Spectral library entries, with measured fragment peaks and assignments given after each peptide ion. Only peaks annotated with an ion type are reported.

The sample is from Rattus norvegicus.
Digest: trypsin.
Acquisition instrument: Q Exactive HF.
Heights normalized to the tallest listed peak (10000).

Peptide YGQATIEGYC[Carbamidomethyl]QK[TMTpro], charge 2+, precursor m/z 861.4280
136.076 ... 3928 = Imm-Y
155.081 ... 311 = internal AT-H2O
172.108 ... 375 = internal QA-CO
173.092 ... 338 = internal AT
186.087 ... 1426 = internal GQ
187.144 ... 668 = internal TI-CO
193.097 ... 446 = a2
200.103 ... 670 = internal QA
215.139 ... 577 = internal TI
221.092 ... 1173 = b2
243.134 ... 411 = internal IE
257.124 ... 1201 = internal GQA
305.214 ... 1243 = tag ion
321.156 ... 587 = a3
349.150 ... 5034 = b3
358.172 ... 458 = internal GQAT
392.193 ... 631 = a4
420.188 ... 1279 = b4
451.320 ... 5449 = y1
503.226 ... 2295 = b5-H2O
521.236 ... 717 = b5
561.368 ... 300 = y2-H2O
562.351 ... 1049 = y2-NH3
579.378 ... 3318 = y2
616.310 ... 1085 = b6-H2O
634.321 ... 319 = b6
722.382 ... 740 = y3-NH3
739.409 ... 8643 = y3
802.371 ... 471 = b8-H2O
902.472 ... 3159 = y4
942.468 ... 561 = y5-NH3
959.493 ... 5615 = y5
960.496 ... 6079 = y5 iso1
1070.525 ... 2225 = y6-H2O
1088.536 ... 10000 = y6
1183.609 ... 291 = y7-H2O
1201.620 ... 3950 = y7
1284.656 ... 324 = y8-H2O
1302.668 ... 2561 = y8
1355.697 ... 221 = y9-H2O
1373.705 ... 1079 = y9
Reliability: very strong, 99%

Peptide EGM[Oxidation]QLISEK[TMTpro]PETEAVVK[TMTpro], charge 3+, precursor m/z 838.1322
187.071 ... 340 = b2
214.155 ... 292 = internal QL-CO
227.103 ... 432 = internal PE
242.150 ... 341 = internal QL
270.109 ... 320 = b3-CH4SO
276.101 ... 1042 = internal M[Oxidation]Q
302.135 ... 316 = internal TEA
305.214 ... 2157 = tag ion
316.096 ... 3398 = b3-H2O
328.150 ... 498 = internal PET
333.123 ... 3125 = internal GM[Oxidation]Q
334.107 ... 1226 = b3
389.185 ... 415 = internal M[Oxidation]QL
444.155 ... 5171 = b4-H2O
446.206 ... 378 = internal GM[Oxidation]QL
451.320 ... 6348 = y1
457.194 ... 445 = internal PETE
462.165 ... 1152 = b4
511.251 ... 721 = b5-CH4SO
547.255 ... 998 = a5
550.388 ... 6631 = y2
557.239 ... 2998 = b5-H2O
562.352 ... 1393 = internal EK[TMTpro]
575.249 ... 2291 = b5
624.336 ... 554 = b6-CH4SO
627.298 ... 833 = internal PETEAV
631.373 ... 433 = internal SEK[TMTpro]-H2O
649.385 ... 5435 = internal SEK[TMTpro]
649.455 ... 2986 = y3
670.323 ... 327 = b6-H2O
688.333 ... 457 = b6
720.494 ... 3000 = y4
762.468 ... 3408 = internal ISEK[TMTpro]
831.525 ... 254 = y5-H2O
849.536 ... 1432 = y5
950.584 ... 1815 = y6
1079.628 ... 475 = y7
1158.673 ... 751 = y8-H2O
1176.683 ... 8594 = y8
1272.711 ... 718 = b9-CH4SO
1318.696 ... 413 = b9-H2O
1336.710 ... 515 = b9
1608.981 ... 4338 = y9
1720.013 ... 446 = y10-H2O
1738.024 ... 1674 = y10
1807.047 ... 897 = y11-H2O
1825.055 ... 10000 = y11
1920.123 ... 563 = y12-H2O
1938.140 ... 5566 = y12
2051.223 ... 1460 = y13
2161.264 ... 360 = y14-H2O
2179.286 ... 391 = y14
Reliability: very strong, 99%

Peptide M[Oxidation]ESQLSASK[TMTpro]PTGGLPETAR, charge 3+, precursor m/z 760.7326
175.119 ... 707 = y1
213.087 ... 350 = b2-CH4SO
216.098 ... 549 = internal SQ
249.090 ... 904 = a2
259.074 ... 771 = b2-H2O
277.085 ... 1818 = b2
300.119 ... 290 = b3-CH4SO
305.214 ... 932 = tag ion
329.180 ... 236 = internal SQL
346.106 ... 414 = b3-H2O
347.204 ... 417 = y3
364.117 ... 734 = b3
397.205 ... 255 = internal GLPE
428.178 ... 130 = b4-CH4SO
474.165 ... 602 = b4-H2O
492.175 ... 676 = b4
502.331 ... 627 = internal SK[TMTpro]-H2O
520.341 ... 455 = internal SK[TMTpro]
541.262 ... 171 = b5-CH4SO
556.273 ... 415 = y5-NH3
573.299 ... 1307 = y5
573.365 ... 299 = internal ASK[TMTpro]-H2O
577.265 ... 166 = a5
591.378 ... 299 = internal ASK[TMTpro]
605.259 ... 396 = b5
678.410 ... 981 = internal SASK[TMTpro]
686.383 ... 147 = y6
743.405 ... 306 = y7
800.425 ... 925 = y8
901.473 ... 616 = y9
980.516 ... 141 = y10-H2O
981.508 ... 505 = y10-NH3
998.526 ... 10000 = y10
1430.829 ... 1252 = y11
1517.860 ... 2256 = y12
1588.897 ... 1996 = y13
1657.918 ... 342 = y14-H2O
1900.049 ... 523 = y16-NH3
1917.071 ... 756 = y16
1987.093 ... 243 = y17-NH3
Reliability: very strong, 99%

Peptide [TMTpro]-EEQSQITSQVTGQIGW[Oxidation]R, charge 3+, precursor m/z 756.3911
171.076 ... 565 = internal TS-H2O
175.119 ... 1500 = y1
186.087 ... 296 = internal GQ
189.087 ... 360 = internal TS
197.128 ... 371 = internal IT-H2O
198.087 ... 590 = internal QS-H2O
201.123 ... 310 = internal VT
215.139 ... 651 = internal IT
216.098 ... 1938 = internal QS
228.134 ... 254 = internal QV
258.108 ... 243 = internal EQ
287.135 ... 586 = internal TGQ
299.135 ... 361 = internal TSQ-H2O
305.214 ... 610 = tag ion
317.146 ... 458 = internal TSQ
359.183 ... 2905 = y2-H2O
377.194 ... 454 = y2
417.188 ... 263 = y3-NH3
434.215 ... 1549 = y3
434.256 ... 2043 = b1
530.272 ... 237 = y4-NH3
547.299 ... 1176 = y4
563.300 ... 3123 = b2
663.364 ... 349 = a3
673.347 ... 388 = b3-H2O
675.358 ... 472 = y5
691.358 ... 6201 = b3
732.379 ... 4026 = y6
750.395 ... 318 = precursor-H2O³⁺
760.380 ... 3550 = b4-H2O
778.390 ... 3862 = b4
815.417 ... 539 = y7-H2O
816.401 ... 341 = y7-NH3
833.426 ... 9448 = y7
878.453 ... 1273 = a5
888.436 ... 2754 = b5-H2O
906.448 ... 10000 = b5
914.485 ... 325 = y8-H2O
932.495 ... 5034 = y8
991.539 ... 428 = a6
1019.533 ... 4714 = b6
1042.542 ... 479 = y9-H2O
1043.527 ... 880 = y9-NH3
1060.554 ... 2310 = y9
1103.557 ... 646 = b7-NH3
1120.580 ... 3457 = b7
1129.574 ... 279 = y10-H2O
1130.562 ... 481 = y10-NH3
1147.586 ... 4143 = y10
1189.602 ... 976 = b8-H2O
1207.617 ... 562 = b8
1230.623 ... 457 = y11-H2O
1231.610 ... 500 = y11-NH3
1248.634 ... 4863 = y11
1317.665 ... 673 = b9-H2O
1335.672 ... 425 = b9
1361.717 ... 1065 = y12
Reliability: strong, 90%

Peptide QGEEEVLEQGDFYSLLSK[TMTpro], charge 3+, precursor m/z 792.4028
120.081 ... 4272 = Imm-F
136.076 ... 3267 = Imm-Y
173.128 ... 474 = internal SL-CO
186.087 ... 240 = b2
187.072 ... 157 = internal GE
201.123 ... 446 = internal SL
233.092 ... 223 = internal YS-H2O
241.082 ... 312 = internal EE-H2O
243.134 ... 251 = internal LE
251.103 ... 214 = internal YS
259.093 ... 504 = internal EE
297.120 ... 220 = b3-H2O
298.104 ... 412 = b3-NH3
301.114 ... 603 = internal QGD
305.214 ... 504 = tag ion
315.130 ... 373 = b3
316.114 ... 142 = internal GEE
320.124 ... 210 = internal GDF
358.161 ... 253 = internal EEV
371.193 ... 173 = internal LEQ
426.162 ... 290 = b4-H2O
427.145 ... 447 = b4-NH3
430.154 ... 391 = internal EQGD
444.173 ... 257 = b4
445.155 ... 208 = internal GEEE
451.320 ... 4265 = y1
520.342 ... 245 = y2-H2O
538.352 ... 10000 = y2
555.205 ... 344 = b5-H2O
556.187 ... 1084 = b5-NH3
573.215 ... 755 = b5
633.426 ... 352 = y3-H2O
644.288 ... 340 = a6
651.436 ... 5151 = y3
654.273 ... 363 = b6-H2O
655.256 ... 1072 = b6-NH3
672.284 ... 1624 = b6
757.371 ... 210 = a7
764.520 ... 1113 = y4
767.357 ... 261 = b7-H2O
768.346 ... 690 = b7-NH3
785.368 ... 1461 = b7
833.543 ... 269 = y5-H2O
851.552 ... 1643 = y5
896.400 ... 198 = b8-H2O
914.410 ... 1211 = b8
1014.615 ... 385 = y6
1024.457 ... 250 = b9-H2O
1042.469 ... 611 = b9
1196.504 ... 839 = b11-H2O
1214.517 ... 1791 = b11
1343.577 ... 278 = b12-H2O
1361.586 ... 720 = b12
Reliability: very strong, 99%

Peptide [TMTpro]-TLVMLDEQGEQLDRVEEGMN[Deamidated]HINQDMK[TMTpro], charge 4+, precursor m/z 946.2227
110.071 ... 7824 = Imm-H
223.155 ... 278 = internal HI-CO
225.098 ... 536 = internal N[Deamidated]H-CO
251.149 ... 232 = internal HI
253.093 ... 263 = internal N[Deamidated]H
305.214 ... 554 = tag ion
360.159 ... 243 = internal MLD
406.262 ... 788 = b1
451.320 ... 1996 = y1
519.346 ... 1008 = b2
582.360 ... 3120 = y2
618.415 ... 2495 = b3
697.388 ... 2829 = y3
749.456 ... 2092 = b4
807.435 ... 266 = y4-H2O
808.420 ... 592 = y4-NH3
825.446 ... 1814 = y4
862.539 ... 1103 = b5
922.464 ... 732 = y5-NH3
939.488 ... 5886 = y5
977.566 ... 1661 = b6
1052.574 ... 1125 = y6
1106.610 ... 764 = b7
1189.632 ... 1330 = y7
1234.668 ... 252 = b8
1274.607 ... 297 = y19²⁺
1291.689 ... 409 = b9
1304.661 ... 272 = y8
1420.733 ... 249 = b10
1492.722 ... 486 = y10
1621.767 ... 297 = y11
1933.003 ... 748 = b14
2005.974 ... 853 = y14
2032.071 ... 673 = b15
2161.115 ... 1380 = b16
2290.157 ... 1364 = b17
2347.181 ... 1074 = b18
2362.148 ... 361 = y17
2450.225 ... 368 = a19
2478.220 ... 1313 = b19
2530.187 ... 265 = y19-H2O
2575.220 ... 999 = b20-H2O
2593.245 ... 10000 = b20
2658.251 ... 429 = y20-H2O
2702.309 ... 3542 = a21
2712.291 ... 905 = b21-H2O
2730.304 ... 5834 = b21
2787.290 ... 364 = y21-H2O
2805.317 ... 573 = y21
2843.387 ... 1339 = b22
2920.339 ... 374 = y22
2929.435 ... 247 = a23
2939.417 ... 405 = b23-H2O
2957.430 ... 2399 = b23
3067.470 ... 315 = b24-H2O
3182.493 ... 624 = b25-H2O
3331.557 ... 387 = b26
Reliability: very strong, 99%